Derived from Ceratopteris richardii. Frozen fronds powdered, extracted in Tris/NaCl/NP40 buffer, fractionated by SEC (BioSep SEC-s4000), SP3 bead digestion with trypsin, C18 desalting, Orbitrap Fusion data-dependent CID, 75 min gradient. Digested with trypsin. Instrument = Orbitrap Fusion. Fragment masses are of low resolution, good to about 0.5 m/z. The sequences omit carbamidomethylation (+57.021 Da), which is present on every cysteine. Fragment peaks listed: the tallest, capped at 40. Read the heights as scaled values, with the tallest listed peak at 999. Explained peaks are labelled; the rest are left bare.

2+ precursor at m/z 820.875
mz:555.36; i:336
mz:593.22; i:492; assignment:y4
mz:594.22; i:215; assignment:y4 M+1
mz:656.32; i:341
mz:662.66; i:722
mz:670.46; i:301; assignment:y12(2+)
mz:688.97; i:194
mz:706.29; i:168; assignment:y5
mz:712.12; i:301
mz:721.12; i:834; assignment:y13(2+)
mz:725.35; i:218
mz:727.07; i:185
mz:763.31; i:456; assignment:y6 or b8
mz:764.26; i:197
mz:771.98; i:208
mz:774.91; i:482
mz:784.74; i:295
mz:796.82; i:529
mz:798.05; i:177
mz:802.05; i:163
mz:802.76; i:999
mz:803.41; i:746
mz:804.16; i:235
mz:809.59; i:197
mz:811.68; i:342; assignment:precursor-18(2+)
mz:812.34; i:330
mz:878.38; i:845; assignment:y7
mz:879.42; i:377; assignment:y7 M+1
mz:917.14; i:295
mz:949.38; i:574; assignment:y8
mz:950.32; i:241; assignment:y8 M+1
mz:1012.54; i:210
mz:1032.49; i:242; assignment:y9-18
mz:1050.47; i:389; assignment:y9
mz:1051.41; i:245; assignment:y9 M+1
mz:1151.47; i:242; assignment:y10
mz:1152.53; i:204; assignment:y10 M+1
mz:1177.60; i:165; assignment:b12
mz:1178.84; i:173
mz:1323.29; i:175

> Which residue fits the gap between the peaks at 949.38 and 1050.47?
Gap of 101.09 observed, consistent with residue mass 101.05 for threonine (T).

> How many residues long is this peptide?
15 amino acid residues.

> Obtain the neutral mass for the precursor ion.
Computed: 1639.735 Da. Method: (m/z − 1.00728) × 2.

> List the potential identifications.
SITTSTTADGIEECR
Certainty: confident
Also possible: none found

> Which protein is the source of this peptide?
Acyl-coenzyme A oxidase (KP509_02G041400, A0A8T2VC69), residues 381 to 395 (not unique: other genes encoding it, 1).

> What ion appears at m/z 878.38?
Peak m/z 878.38 -> y7: the last 7 residues (DGIEECR), charge 1+.